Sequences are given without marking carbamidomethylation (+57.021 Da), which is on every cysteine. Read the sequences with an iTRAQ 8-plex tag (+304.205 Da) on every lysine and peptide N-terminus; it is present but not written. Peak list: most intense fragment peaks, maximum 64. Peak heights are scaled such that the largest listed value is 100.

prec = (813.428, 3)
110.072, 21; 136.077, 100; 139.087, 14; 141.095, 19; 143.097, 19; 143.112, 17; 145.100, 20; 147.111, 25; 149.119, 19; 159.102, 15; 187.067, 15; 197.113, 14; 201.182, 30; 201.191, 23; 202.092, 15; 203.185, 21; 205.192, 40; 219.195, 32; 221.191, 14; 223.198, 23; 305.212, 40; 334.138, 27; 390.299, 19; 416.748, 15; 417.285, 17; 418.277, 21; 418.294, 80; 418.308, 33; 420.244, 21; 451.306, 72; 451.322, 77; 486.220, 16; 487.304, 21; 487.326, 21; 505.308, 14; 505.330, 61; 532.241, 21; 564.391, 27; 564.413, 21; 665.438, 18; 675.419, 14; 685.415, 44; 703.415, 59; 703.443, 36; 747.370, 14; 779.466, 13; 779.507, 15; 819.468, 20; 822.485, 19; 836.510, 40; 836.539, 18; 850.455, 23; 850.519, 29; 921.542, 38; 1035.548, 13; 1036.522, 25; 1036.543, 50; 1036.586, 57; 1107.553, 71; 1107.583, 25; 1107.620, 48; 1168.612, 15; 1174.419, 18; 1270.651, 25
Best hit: ISPTFADAYSNMGNTLK [almost certain]
Modifications: only the fixed ones | Elemental formula: C94[13C]14H172N26[15N]2O33S | Monoisotopic mass: 2437.2773 Da | Matched intensity: 43% | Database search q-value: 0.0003 | From protein: UDP-N-acetylglucosamine--peptide N-acetylglucosaminyltransferase 110 kDa subunit (OGT, A0ABI7X0A3) | Taxon: Felis catus
Annotation: 136.08 is imm Y, 305.21 is tag ion, 334.14 is internal FAD, 390.30 is a1, 418.29 is b1, 451.32 is y1, 487.33 is b2-H2O, 505.33 is b2, 532.24 is internal PTFAD, 564.41 is y2, 665.44 is y3, 685.42 is b4-H2O, 703.44 is b4, 779.51 is y4, 819.47 is y5-NH3, 836.51 is y5, 921.54 is b6, 1036.54 is b7, 1107.58 is b8, 1168.61 is y8, 1270.65 is b9

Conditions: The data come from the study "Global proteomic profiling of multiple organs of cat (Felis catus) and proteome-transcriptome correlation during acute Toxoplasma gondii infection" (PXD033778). The specimen is from Felis catus. Conditions of this sample: time: 7 days post-infection. The peptides come from proteins digested with trypsin. The experiment used TripleTOF 5600 as its mass spectrometer.